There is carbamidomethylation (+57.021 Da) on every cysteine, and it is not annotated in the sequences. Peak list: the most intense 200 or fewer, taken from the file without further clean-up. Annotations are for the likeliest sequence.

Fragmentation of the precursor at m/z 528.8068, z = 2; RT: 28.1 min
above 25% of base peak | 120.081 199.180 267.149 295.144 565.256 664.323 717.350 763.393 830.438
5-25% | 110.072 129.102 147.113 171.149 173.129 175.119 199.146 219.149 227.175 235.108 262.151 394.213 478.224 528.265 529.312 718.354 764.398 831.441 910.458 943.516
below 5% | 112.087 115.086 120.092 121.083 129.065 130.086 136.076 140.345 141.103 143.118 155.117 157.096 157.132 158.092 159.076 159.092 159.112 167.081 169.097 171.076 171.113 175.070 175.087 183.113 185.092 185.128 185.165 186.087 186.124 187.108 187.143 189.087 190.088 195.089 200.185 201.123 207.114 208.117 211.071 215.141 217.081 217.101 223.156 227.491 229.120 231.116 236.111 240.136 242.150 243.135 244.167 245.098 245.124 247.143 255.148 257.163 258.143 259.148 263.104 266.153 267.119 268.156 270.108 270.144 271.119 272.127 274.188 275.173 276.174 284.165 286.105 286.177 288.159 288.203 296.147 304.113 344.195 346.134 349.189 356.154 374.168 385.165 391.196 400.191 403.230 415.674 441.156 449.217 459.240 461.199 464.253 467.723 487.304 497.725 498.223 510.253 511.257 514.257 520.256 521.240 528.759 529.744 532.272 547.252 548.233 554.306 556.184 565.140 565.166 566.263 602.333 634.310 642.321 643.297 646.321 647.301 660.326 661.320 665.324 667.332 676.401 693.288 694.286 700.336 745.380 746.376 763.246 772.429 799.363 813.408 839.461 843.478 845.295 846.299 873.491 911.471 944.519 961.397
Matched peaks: 175.12 = y1 | 274.19 = y2 | 403.23 = y3 | 532.27 = y4 | 660.33 = y5 | 717.35 = y6 | 830.44 = y7 | 943.52 = y8 | 227.18 = b2 | 158.09 = y1-NH3 | 257.16 = y2-NH3 | 514.26 = y4-H2O | 642.32 = y5-H2O | 643.30 = y5-NH3 | 813.41 = y7-NH3 | 199.18 = a2 | 112.09 = immonium R-NH3 | 200.19 = a2 M+1 | 718.35 = y6 M+1 | 831.44 = y7 M+1 | 944.52 = y8 M+1
Interpretation: LLLGQEEVR - 0.99
Modified residues: none
Elemental formula: C46H81N13O15
Monoisotopic mass: 1055.5975 Da
Bond coverage: 8 of 8
Protein's organism: Bos taurus
Looks chimeric with: FFVVSSESR, 2+, precursor 529.27. Ions: 262.15 = y2 | 295.14 = b2 | 391.20 = y3 | 394.21 = b3 | 478.22 = y4 | 565.26 = y5 | 664.32 = y6 | 763.39 = y7 | 910.46 = y8

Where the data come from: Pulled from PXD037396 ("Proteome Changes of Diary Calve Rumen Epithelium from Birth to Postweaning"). organism=Bos taurus. Experimental condition: strain: Holstein; material: rumen epithelium. For digestion, trypsin was used. MS2 spectra: HCD, acquired on Q Exactive HF.